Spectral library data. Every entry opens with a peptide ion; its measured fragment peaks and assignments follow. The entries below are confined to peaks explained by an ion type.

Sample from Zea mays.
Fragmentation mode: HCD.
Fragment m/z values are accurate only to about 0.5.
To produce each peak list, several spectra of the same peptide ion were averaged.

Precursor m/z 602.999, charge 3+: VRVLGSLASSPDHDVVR
837.5(1000) "y7"
419.3(558) "y7++"
725.6(539) "b7"
625.4(537) "y5"
612.5(493) "b6"
776.5(484) "y15++"
796.6(436) "b8"
175.1(415) "y1"
488.3(414) "y4"
274.2(414) "y2"
187.2(352) "y3++"
1011.6(328) "y9"
313.3(299) "y5++"
697.6(291) "a7"
740.5(290) "y6"
373.3(289) "y3"
597.2(276) "p-H2O+++"
838.5(272) "y7 iso1"
970.6(267) "b10"
594.4(267) "b6-H2O"
462.9(264) "y8++"
883.7(249) "b9"
Estimated confidence: 99%

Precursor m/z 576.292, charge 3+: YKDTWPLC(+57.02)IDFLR
823.4(1000) "y6"
550.3(595) "y4"
663.3(542) "y5"
824.4(519) "y6 iso1"
936.4(264) "y7"
175.1(233) "y1"
694.3(232) "b5"
396.3(176) "b6++"
551.3(151) "y4 iso1"
517.4(142) "y8++"
937.5(128) "y7 iso1"
389.1(128) "b3-H2O"
288.1(102) "y2"
666.3(91) "a5"
676.2(80) "b5-H2O"
407.1(68) "b3"
Estimated confidence: 99%